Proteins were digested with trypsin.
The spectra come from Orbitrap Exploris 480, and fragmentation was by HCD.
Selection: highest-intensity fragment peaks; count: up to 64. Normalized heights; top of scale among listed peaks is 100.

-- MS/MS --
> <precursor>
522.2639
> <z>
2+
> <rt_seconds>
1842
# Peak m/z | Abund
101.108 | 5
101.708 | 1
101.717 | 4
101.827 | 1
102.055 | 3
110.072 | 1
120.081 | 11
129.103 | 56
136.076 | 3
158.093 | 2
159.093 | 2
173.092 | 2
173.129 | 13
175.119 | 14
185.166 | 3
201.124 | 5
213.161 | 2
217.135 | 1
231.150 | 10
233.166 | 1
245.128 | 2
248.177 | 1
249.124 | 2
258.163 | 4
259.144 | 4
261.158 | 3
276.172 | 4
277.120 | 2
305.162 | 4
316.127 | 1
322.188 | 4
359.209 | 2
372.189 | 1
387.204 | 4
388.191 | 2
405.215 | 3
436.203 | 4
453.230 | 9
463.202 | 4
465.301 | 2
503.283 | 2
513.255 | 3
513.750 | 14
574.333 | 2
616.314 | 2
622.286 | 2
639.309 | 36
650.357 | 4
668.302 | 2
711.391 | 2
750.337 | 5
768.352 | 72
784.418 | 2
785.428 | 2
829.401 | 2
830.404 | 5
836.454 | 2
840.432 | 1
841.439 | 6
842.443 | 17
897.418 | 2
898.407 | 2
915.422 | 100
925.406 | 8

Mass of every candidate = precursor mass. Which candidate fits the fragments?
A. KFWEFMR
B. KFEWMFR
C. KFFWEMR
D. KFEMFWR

B, peptide KFEWMFR. Counting the matched b and y ions gives 5 for A, 8 for B, 5 for C and 6 for D.

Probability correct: 0.99
Labelled peaks:
915.422	y6
768.352	y5
639.309	y4
513.750	parent-NH3++
175.119	y1
120.081	immonium F
453.230	y3
101.108	a1
750.337	y5-H2O
322.188	y2
436.203	y3-NH3
276.172	b2
305.162	y2-NH3
259.144	b2-NH3
387.204	b3-H2O
463.202	FEW internal
258.163	b2-H2O
513.255	parent-H2O++
102.055	immonium E
405.215	b3
622.286	y4-NH3
897.418	y6-H2O
159.093	immonium W
277.120	FE internal
158.093	y1-NH3
249.124	FE-CO internal
388.191	b3-NH3
248.177	a2
Another precursor seems to contribute: MKVEQISVFLENK, 3+, precursor 522.29. Ions: y2 261.158, b3 359.209, y4 503.283, b5 616.314, y5 650.357, y7 836.454